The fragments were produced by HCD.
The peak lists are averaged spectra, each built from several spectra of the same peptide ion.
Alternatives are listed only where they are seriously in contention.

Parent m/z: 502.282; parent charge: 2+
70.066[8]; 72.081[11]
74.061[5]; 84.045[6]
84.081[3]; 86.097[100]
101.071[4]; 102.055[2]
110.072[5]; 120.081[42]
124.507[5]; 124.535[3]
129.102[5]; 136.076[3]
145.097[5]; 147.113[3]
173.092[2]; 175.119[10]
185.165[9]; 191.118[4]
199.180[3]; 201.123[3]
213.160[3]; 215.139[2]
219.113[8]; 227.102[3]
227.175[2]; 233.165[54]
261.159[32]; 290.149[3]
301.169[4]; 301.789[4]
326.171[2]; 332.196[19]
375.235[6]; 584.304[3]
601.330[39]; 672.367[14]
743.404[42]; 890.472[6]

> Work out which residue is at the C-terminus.
Arginine, written R.

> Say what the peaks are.
* 175.119 = y1
* 375.235 = y3
* 601.330 = y5
* 301.169 = y5++
* 672.367 = y6
* 743.404 = y7
* 890.472 = y8
* 261.159 = b2
* 332.196 = b3
* 584.304 = y5-NH3
* 233.165 = a2
* 191.118 = FA-CO internal
* 201.123 = VT internal
* 219.113 = FA internal
* 227.102 = PE internal
* 290.149 = FAA internal
* 326.171 = PEV internal
* 70.066 = P immonium
* 72.081 = V immonium
* 74.061 = T immonium
* 84.045 = E-H2O immonium
* 86.097 = L/I immonium
* 102.055 = E immonium
* 120.081 = F immonium

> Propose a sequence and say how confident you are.
1) IFAAPEVTR | 99%